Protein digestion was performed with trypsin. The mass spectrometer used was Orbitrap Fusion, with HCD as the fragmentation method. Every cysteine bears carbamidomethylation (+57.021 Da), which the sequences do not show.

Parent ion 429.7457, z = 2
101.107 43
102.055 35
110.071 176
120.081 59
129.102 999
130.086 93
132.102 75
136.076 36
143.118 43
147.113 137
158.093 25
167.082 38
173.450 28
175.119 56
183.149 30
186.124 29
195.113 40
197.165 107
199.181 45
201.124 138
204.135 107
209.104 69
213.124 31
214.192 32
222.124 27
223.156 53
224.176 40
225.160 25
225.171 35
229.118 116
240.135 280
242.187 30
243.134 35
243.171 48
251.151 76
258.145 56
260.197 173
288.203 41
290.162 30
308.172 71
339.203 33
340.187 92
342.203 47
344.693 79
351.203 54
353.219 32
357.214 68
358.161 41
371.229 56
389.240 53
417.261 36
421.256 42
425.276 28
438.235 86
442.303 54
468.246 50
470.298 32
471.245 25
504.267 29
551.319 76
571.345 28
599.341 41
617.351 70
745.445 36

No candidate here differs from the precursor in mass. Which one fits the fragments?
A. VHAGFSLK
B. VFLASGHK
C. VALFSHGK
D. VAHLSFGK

D, VAHLSFGK. Matches among the b and y ions: 4 for A, 1 for B, 3 for C and 8 for D.

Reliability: 99%
Marked peaks: 129.102 y1-H2O | 110.071 immonium H | 147.113 y1 | 204.135 y2 | 130.086 y1-NH3 | 438.235 y4 | 344.693 y6^2 | 551.319 y5 | 308.172 b3 | 120.081 immonium F | 351.203 y3 | 101.107 immonium K | 143.118 a2 | 421.256 b4 | 290.162 b3-H2O | 186.124 y2-H2O